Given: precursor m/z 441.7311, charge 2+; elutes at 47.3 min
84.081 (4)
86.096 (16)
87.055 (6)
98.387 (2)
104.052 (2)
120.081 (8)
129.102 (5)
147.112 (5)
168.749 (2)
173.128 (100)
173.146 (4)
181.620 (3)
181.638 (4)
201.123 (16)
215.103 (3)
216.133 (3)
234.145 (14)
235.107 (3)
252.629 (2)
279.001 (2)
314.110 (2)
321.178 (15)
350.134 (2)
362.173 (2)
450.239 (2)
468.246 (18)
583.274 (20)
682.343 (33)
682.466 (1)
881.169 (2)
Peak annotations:
- imm K-NH3, 84.081
- imm L/I, 86.096
- imm F, 120.081
- y_1-H2O, 129.102
- y_1, 147.112
- a_2, 173.128
- b_2, 201.123
- internal VD, 215.103
- y_2-H2O, 216.133
- y_2, 234.145
- internal FS, 235.107
- y_3, 321.178
- internal DFS, 350.134
- internal VDF, 362.173
- y_4-H2O, 450.239
- y_4, 468.246
- y_5, 583.274
- y_6, 682.343
Best hit: SLVDFSSK, probability 99%
PTMs: none
Chemical formula: C39H63N9O14
Calculated mass: 881.4494 Da
Mass error: -2.0 ppm
Intensity explained: 90%
Backbone bonds with an ion: 6 of 7
Organism: Arabidopsis thaliana
Peptide ends: one end was not made by the enzyme

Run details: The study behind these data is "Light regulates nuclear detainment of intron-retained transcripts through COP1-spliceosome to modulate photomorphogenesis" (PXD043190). The sample was obtained from Arabidopsis thaliana. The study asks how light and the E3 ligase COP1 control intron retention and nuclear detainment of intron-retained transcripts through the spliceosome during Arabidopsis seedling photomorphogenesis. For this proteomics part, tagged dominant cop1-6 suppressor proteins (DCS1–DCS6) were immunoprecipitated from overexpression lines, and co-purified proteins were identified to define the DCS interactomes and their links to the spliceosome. Sample details: genotype: DCS2 overexpression (YFP tag); treatment: immunoprecipitation bait DCS2 (YFP tag). Enzyme: trypsin. The instrument was Orbitrap Fusion, and the fragmentation method was HCD.